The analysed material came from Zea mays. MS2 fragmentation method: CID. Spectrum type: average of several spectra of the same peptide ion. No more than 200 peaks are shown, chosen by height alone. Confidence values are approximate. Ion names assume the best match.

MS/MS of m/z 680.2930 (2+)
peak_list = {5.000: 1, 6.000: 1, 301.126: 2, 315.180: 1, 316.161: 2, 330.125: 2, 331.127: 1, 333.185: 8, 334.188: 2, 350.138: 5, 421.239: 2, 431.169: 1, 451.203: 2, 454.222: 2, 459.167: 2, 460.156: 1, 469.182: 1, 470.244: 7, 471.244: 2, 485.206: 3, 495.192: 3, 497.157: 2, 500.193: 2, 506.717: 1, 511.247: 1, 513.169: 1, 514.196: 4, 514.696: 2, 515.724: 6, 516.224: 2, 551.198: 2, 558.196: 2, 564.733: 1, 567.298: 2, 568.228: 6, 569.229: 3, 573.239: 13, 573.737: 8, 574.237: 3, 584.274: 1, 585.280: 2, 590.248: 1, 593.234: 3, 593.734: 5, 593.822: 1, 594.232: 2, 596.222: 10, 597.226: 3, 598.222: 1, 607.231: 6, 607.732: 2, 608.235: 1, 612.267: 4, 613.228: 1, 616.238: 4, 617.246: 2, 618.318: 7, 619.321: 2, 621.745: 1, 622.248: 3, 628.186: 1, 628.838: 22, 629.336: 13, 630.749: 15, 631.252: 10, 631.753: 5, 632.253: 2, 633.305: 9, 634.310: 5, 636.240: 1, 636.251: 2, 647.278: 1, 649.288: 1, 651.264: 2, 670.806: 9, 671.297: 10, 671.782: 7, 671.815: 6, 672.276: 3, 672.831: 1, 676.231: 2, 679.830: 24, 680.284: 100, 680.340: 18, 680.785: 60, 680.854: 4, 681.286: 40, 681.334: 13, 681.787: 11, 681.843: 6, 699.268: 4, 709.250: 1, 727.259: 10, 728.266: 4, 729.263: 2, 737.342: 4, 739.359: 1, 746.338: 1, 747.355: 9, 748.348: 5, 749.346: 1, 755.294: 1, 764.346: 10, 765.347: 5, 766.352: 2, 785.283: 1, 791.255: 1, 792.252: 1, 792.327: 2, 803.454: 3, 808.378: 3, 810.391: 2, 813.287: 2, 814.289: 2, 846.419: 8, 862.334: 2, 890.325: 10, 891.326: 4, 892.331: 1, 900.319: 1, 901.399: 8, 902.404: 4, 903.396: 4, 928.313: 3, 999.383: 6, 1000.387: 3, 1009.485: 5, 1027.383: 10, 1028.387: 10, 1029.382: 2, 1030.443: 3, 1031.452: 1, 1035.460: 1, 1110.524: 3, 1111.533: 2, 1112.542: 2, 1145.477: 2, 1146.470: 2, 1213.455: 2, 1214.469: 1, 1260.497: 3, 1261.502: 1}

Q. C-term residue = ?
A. Lysine, K.

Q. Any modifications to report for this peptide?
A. No modifications to list.

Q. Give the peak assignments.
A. int YH at 301.13, y2-18 at 315.18, y2-17 at 316.16, b3 at 330.13, b3+i at 331.13, y2 at 333.19, y2+i at 334.19, a4 at 431.17, y6^2 at 451.20, b4 at 459.17, y3 at 470.24, y3+i at 471.24, int DDEH at 497.16, y7-18^2 at 506.72, int DEHM at 513.17, b8^2 at 514.20, b8^2+i at 514.70, y7^2 at 515.72, y7^2+i at 516.22, a5 at 568.23, int HMYH at 569.23, y8^2 at 573.24, y8^2+i at 573.74, y8^2+2i at 574.24, b5 at 596.22, b5+i at 597.23, b9-18^2 at 598.22, b9^2 at 607.23, b9^2+i at 607.73, b9^2+2i at 608.24, y9-18^2 at 621.75, y9^2 at 630.75, y9^2+i at 631.25, y9^2+2i at 631.75, y9^2+3i at 632.25, y4 at 633.31, y4+i at 634.31, p^2 at 680.28, p^2+i at 680.79, p^2+2i at 681.29, p^2+3i at 681.79, a6 at 699.27, b6-18 at 709.25, b6 at 727.26, b6+i at 728.27, b6+2i at 729.26, y5 at 764.35, y5+i at 765.35, y5+2i at 766.35, a7 at 862.33, b7 at 890.33, b7+i at 891.33, b7+2i at 892.33, y6 at 901.40, y6+i at 902.40, y6+2i at 903.40, a8 at 999.38, a8+i at 1000.39, b8 at 1027.38, b8+i at 1028.39, b8+2i at 1029.38, y7 at 1030.44, y7+i at 1031.45, y8 at 1145.48, y8+i at 1146.47, b9 at 1213.46, b9+i at 1214.47, y9 at 1260.50, y9+i at 1261.50

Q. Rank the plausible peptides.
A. VDDEHMYHWK (prob. 99%)